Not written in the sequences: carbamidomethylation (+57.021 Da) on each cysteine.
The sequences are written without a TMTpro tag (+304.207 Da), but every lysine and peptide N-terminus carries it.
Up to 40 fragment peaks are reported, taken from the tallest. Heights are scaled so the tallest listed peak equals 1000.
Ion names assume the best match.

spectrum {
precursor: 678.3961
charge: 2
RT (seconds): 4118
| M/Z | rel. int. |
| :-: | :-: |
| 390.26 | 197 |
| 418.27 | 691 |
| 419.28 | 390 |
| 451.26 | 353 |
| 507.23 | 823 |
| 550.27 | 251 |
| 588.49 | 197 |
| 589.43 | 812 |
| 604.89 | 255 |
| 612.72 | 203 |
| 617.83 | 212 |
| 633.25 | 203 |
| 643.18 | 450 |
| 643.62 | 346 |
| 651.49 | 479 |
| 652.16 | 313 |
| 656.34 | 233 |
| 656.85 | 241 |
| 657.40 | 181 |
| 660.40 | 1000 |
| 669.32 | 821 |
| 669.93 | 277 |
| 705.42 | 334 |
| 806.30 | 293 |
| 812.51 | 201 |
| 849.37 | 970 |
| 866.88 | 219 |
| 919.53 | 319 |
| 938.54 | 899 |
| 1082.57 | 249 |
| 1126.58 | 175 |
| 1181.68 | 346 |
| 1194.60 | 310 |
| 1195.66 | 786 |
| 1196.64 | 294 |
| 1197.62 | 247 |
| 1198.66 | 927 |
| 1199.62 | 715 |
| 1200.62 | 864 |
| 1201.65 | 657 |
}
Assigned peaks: 390.26 -> a1+ | 418.27 -> b1+ | 550.27 -> y4+ | 651.49 -> y5+ | 669.32 -> p-H2O++ | 705.42 -> b4+ | 919.53 -> b6+ | 938.54 -> y8+ | 1082.57 -> b7+ | 1181.68 -> b8+
Proposed peptide: ISAETLYVR (near certain)
Mods: only the fixed ones
Molecular formula: C55[13C]7H103N13[15N]2O18
Calculated mass: 1354.7781 Da
Precursor error: -0.3 ppm
Intensity explained: 26%
Bonds covered: 6 of 8
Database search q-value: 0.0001
Stretches of unproven order: S2-E4

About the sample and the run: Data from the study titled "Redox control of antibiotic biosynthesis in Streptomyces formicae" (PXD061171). The sample originates from Streptomyces formicae. The sample: material: whole-cell biomass; medium: SFM agar; time: 5 days growth. Proteins were proteolysed with trypsin. MS2 spectra: CID, acquired on Orbitrap Eclipse. Expect fragment mass errors of up to 0.5 m/z.